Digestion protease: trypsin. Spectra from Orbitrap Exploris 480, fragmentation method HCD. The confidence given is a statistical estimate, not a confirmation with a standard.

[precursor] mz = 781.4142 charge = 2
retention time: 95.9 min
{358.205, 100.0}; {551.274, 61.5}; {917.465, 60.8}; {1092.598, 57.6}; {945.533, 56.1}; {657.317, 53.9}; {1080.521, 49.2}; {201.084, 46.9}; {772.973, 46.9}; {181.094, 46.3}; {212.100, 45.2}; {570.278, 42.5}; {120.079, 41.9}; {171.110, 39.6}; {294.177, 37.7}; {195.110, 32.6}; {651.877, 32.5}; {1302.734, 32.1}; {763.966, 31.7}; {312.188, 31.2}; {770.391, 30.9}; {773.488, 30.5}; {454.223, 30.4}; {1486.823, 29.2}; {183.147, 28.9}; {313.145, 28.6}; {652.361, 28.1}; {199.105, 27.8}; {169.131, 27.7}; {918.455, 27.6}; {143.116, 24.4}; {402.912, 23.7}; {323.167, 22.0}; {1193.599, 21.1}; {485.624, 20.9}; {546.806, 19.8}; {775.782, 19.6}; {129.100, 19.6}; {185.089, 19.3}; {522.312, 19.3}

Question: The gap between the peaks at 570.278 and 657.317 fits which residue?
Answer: gap=87.039; residue=serine (S); residue mass=87.032

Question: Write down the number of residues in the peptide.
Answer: A total of 14 residues.

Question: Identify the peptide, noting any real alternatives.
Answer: {"GLPTLYFISPDPNK": "99%"}

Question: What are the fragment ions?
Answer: y3 at 358.205, y8 at 917.465, y6 at 657.317, y9 at 1080.521, y5 at 570.278, imm(F) at 120.079, b2 at 171.110, int(LPT-H2O) at 294.177, int(LPT) at 312.188, y7 at 770.391, a2 at 143.116, y10 at 1193.599, y1-H2O at 129.100